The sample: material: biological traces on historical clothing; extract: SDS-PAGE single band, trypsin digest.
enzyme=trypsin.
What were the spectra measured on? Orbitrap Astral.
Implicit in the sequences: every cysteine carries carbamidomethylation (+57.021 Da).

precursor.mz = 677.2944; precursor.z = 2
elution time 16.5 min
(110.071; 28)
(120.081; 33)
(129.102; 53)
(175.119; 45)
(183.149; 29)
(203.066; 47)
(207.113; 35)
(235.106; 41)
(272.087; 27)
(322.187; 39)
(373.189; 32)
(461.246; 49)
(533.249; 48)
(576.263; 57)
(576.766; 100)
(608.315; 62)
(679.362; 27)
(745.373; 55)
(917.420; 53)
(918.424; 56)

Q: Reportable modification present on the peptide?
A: No, there is none to report.

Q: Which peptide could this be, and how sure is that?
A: SDSFGDHFSQAR 99%

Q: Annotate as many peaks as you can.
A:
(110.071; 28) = imm. H
(120.081; 33) = imm. F
(129.102; 53) = unknown
(175.119; 45) = y1
(183.149; 29) = unknown
(203.066; 47) = b2
(207.113; 35) = internal SF-CO
(235.106; 41) = internal SF
(272.087; 27) = b3-H2O
(322.187; 39) = unknown
(373.189; 32) = y6²⁺
(461.246; 49) = y4
(533.249; 48) = unknown
(576.263; 57) = y10²⁺
(576.766; 100) = unknown
(608.315; 62) = y5
(679.362; 27) = unknown
(745.373; 55) = y6
(917.420; 53) = y8
(918.424; 56) = y8 M+1

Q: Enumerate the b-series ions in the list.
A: b2.

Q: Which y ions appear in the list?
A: y1, y4, y5, y6, y8 and y10.